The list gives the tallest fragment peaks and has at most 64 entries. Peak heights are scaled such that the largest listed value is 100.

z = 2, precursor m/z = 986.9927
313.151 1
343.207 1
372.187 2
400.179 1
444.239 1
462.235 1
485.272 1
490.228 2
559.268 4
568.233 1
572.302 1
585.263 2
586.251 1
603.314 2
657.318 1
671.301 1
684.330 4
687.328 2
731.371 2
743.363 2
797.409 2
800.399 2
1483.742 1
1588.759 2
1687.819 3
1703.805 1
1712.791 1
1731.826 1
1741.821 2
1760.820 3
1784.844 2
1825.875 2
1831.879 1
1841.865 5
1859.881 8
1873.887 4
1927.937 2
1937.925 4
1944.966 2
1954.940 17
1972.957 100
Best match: IGDFGLARIM(ox)DPHYSHK - 90%
Elemental formula: C88H133N25O25S | Calculated mass: 1971.9625 Da | Mass error: +4.2 ppm | Cleavages seen: 4 of 16 | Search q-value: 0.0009 | Source protein: Mitogen-activated protein kinase 6 (MAPK6, Q16659) | Protein's organism: Homo sapiens | Measured neutral mass: 1971.971 Da | Order taken from the database: G2-D3, F4-G5, A7-K17
Marked peaks: 462.235 [a5] | 490.228 [b5] | 603.314 [b6] | 1483.742 [y12] | 1687.819 [y14] | 1784.844 [y15-H2O] | 1841.865 [y16-H2O] | 1859.881 [y16] | 1972.957 [prec]

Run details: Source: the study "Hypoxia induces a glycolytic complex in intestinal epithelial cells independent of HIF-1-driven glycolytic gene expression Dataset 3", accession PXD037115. Organism of origin: Homo sapiens. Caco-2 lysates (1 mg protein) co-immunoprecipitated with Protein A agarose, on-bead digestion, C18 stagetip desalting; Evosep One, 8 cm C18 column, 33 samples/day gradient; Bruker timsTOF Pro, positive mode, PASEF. Sample conditions: strain: Caco-2; material: cells. Digest: trypsin. Fragment m/z values are singly charged equivalents where a charge could be assigned, and as recorded otherwise.